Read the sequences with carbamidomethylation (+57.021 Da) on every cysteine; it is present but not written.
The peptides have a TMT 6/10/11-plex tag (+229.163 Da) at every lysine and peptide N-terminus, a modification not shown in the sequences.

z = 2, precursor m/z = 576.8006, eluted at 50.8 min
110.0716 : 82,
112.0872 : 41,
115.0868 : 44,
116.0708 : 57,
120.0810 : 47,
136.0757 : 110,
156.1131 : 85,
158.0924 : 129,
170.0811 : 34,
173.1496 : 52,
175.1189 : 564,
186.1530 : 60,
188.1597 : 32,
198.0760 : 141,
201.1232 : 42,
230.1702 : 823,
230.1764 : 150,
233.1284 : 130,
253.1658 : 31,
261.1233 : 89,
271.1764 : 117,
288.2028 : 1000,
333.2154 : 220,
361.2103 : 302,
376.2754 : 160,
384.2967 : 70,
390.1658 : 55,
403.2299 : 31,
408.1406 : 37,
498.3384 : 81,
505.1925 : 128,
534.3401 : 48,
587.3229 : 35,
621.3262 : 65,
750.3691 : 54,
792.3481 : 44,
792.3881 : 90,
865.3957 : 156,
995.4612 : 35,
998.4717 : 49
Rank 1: MPYEDIR
Conf.: 0.99
Elemental formula: C48[13C]4H82N11[15N]O15S
Mass error: +1.6 ppm
Intensity explained: 75%
Bond coverage: 5 of 6
Protein match: Protein diaphanous homolog 2 (DIAPH2, O60879)
Location: 726-732
Taxon: Homo sapiens
Measured neutral mass: 1151.587 Da
Order not fixed by the main ion series: P2-Y3
Peak identities:
175.1189	y1
288.2028	y2
403.2299	y3
792.3881	y6
361.2103	b1
621.3262	b3
750.3691	b4
865.3957	b5
158.0924	y1-NH3
271.1764	y2-NH3
333.2154	a1
233.1284	internal PY-CO
261.1233	internal PY
390.1658	internal PYE
408.1406	internal YED
505.1925	internal PYED
112.0872	imm R-NH3
136.0757	imm Y
230.1702	cleaved tag

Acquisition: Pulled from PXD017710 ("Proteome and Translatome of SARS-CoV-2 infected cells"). The sample comes from Homo sapiens. Sample conditions: run type: fraction series; material: cells; fraction: 2. The proteins were cleaved with trypsin. Fragmentation: HCD; instrument: Q Exactive HF.